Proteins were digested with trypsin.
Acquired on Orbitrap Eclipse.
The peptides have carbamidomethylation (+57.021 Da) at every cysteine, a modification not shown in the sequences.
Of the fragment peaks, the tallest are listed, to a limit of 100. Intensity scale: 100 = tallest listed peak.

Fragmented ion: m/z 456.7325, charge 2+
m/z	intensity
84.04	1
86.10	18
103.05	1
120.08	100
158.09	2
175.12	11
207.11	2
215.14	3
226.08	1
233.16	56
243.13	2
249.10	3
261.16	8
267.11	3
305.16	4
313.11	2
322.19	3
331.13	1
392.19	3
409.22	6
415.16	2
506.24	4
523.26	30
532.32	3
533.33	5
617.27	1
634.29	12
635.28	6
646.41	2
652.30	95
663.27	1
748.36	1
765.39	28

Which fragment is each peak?
y1 +R at 175.12; y2 +F at 322.19; y3 +S at 409.22; y4 +N at 523.26; y5 +E at 652.30; y6 +L at 765.39; b2 +FL at 261.16; y1-NH3 at 158.09; y2-NH3 at 305.16; y3-NH3 at 392.19; y4-NH3 at 506.24; y5-H2O at 634.29; y5-NH3 at 635.28; y6-NH3 at 748.36; a2 at 233.16; internal LE-CO at 215.14; internal LE at 243.13; Imm-E-H2O at 84.04; Imm-L/I at 86.10; Imm-F at 120.08

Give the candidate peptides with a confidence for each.
1. FLENSFR, secure, 99%

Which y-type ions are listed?
y1, y2, y3, y4, y5 and y6.

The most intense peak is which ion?
The identity of the m/z 120.08 peak is Imm-F: the immonium ion of phenylalanine.

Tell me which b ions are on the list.
b2.

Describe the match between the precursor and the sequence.
Theoretical m/z = 456.7323, thus error = +0.4 ppm.